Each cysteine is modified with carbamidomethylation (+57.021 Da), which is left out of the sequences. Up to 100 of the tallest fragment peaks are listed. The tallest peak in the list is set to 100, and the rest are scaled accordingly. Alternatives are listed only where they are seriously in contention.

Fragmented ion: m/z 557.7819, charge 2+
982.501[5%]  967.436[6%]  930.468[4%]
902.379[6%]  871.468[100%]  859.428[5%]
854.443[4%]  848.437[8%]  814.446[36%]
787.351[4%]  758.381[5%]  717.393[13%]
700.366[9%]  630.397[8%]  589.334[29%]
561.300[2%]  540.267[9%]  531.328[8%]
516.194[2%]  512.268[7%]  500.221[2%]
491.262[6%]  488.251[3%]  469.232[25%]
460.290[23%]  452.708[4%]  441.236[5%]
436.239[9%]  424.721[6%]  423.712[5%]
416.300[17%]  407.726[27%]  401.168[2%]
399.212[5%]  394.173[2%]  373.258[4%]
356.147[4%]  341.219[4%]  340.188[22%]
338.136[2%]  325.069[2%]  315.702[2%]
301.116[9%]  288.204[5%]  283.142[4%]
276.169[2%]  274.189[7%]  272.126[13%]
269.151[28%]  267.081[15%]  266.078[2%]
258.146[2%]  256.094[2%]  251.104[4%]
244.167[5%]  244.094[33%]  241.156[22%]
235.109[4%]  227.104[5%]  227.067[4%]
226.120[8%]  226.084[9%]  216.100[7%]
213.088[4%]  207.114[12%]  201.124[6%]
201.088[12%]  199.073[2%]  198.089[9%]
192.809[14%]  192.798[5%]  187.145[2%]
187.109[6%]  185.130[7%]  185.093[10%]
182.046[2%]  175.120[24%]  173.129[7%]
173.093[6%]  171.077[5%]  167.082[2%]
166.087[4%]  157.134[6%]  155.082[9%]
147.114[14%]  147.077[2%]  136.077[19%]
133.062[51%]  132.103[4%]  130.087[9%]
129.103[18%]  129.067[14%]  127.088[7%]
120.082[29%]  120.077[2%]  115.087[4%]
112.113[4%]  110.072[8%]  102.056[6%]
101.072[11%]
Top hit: N[Deamidated]QGPQESVVR
Posterior probability: 75%
Next best: NQ[Deamidated]GPQESVVR [20%]
Same sequence; the site is what is uncertain.
Source protein: Periplakin (PPL, O60437) | Location: 925-934 | Protein's organism: Homo sapiens | Measured neutral mass: 1113.549 Da
Assignments for the leading candidate: immonium Q (101.072) | immonium E (102.056) | y1 (175.120) | a2 (216.100) | b2-H2O (226.084) | b2-NH3 (227.067) | b2 (244.094) | y2 (274.189) | int. QGP (283.142) | b3 (301.116) | y3 (373.258) | y7-NH3++ (399.212) | y7++ (407.726) | y8++ (436.239) | y4 (460.290) | y9-H2O++ (491.262) | y5 (589.334) | y6-NH3 (700.366) | y6 (717.393) | y7 (814.446) | y8-NH3 (854.443) | y8 (871.468) | y9-NH3 (982.501)

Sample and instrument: The sample was obtained from Homo sapiens. Sample details: material: saliva; clinical group: healthy. Proteolytic enzyme: trypsin. The data were collected using HCD fragmentation.